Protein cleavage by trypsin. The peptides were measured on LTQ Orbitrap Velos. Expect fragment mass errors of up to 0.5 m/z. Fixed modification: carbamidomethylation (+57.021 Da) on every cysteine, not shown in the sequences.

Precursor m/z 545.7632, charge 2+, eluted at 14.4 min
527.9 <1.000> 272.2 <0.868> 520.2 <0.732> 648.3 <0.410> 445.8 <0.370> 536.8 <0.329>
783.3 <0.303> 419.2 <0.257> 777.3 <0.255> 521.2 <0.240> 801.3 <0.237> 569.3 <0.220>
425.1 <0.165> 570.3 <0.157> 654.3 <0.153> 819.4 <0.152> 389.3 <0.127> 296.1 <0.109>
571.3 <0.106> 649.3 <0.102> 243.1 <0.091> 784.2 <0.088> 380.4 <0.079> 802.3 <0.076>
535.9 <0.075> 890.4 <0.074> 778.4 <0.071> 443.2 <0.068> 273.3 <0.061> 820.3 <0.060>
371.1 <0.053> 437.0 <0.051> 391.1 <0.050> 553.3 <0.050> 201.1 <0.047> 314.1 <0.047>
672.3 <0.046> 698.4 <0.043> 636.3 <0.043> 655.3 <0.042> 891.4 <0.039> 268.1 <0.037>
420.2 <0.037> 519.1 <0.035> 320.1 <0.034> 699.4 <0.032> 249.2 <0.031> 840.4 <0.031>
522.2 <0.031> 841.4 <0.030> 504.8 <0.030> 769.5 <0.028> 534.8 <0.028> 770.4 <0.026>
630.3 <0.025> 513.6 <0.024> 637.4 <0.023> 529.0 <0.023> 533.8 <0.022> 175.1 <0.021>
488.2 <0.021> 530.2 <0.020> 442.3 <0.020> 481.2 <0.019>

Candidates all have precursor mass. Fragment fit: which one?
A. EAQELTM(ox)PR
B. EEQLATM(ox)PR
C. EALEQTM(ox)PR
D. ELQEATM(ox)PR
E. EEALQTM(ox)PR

C. Matching b and y ions: 11 for A, 9 for B, 16 for C, 12 for D and 10 for E.

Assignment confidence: 99%
Labelled peaks: 175.1: y1, 201.1: b2, 272.2: y2, 296.1: b3-18, 314.1: b3, 389.3: y6^2, 419.2: y3, 420.2: y3 iso1, 425.1: b4-18, 443.2: b4, 445.8: y7^2, 520.2: y4, 521.2: y4 iso1, 536.8: precursor-18^2, 553.3: b5-18, 571.3: b5, 630.3: y5-18, 648.3: y5, 649.3: y5 iso1, 654.3: b6-18, 672.3: b6, 777.3: y6, 778.4: y6 iso1, 801.3: b7-18, 819.4: b7, 820.3: b7 iso1, 890.4: y7, 891.4: y7 iso1